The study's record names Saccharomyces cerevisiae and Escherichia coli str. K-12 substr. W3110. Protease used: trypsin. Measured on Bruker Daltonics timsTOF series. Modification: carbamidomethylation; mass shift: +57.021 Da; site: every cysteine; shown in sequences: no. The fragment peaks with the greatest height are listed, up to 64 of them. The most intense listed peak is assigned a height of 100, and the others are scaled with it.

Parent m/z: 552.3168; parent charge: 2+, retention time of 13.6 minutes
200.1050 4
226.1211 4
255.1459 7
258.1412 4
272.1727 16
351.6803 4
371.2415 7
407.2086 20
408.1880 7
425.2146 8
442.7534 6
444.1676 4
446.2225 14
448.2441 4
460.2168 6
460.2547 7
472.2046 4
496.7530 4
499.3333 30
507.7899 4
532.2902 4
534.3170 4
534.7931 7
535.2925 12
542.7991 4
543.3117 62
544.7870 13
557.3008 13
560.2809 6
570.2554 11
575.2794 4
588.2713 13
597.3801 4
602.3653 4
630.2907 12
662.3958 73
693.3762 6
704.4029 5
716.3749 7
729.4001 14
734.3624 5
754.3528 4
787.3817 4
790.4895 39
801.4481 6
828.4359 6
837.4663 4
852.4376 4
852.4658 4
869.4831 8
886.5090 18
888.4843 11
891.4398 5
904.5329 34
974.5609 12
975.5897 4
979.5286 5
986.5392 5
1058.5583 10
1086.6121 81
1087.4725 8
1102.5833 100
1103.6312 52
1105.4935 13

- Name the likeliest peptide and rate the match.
  QANKYKVPR [almost certain]

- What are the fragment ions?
  200.1050 = b(2) | 255.1459 = y(2)-NH3 | 272.1727 = y(2) | 371.2415 = y(3) | 425.2146 = b(4)-NH3 | 499.3333 = y(4) | 543.3117 = prec-H2O 2+ | 588.2713 = b(5)-NH3 | 662.3958 = y(5) | 716.3749 = b(6)-NH3 | 790.4895 = y(6) | 904.5329 = y(7) | 975.5897 = y(8) | 1103.6312 = prec

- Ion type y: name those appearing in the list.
  y2, y3, y4, y5, y6, y7 and y8.

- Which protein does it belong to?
  Elongation factor G (fusA, P0A6N0, Escherichia coli), residues 129 to 137.

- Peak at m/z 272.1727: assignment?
  m/z: 272.1727 | Ion: y(2) | Description: the last 2 residues (PR), charge 1+

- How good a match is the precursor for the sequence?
  Expected m/z 552.3196; deviation -5.1 ppm.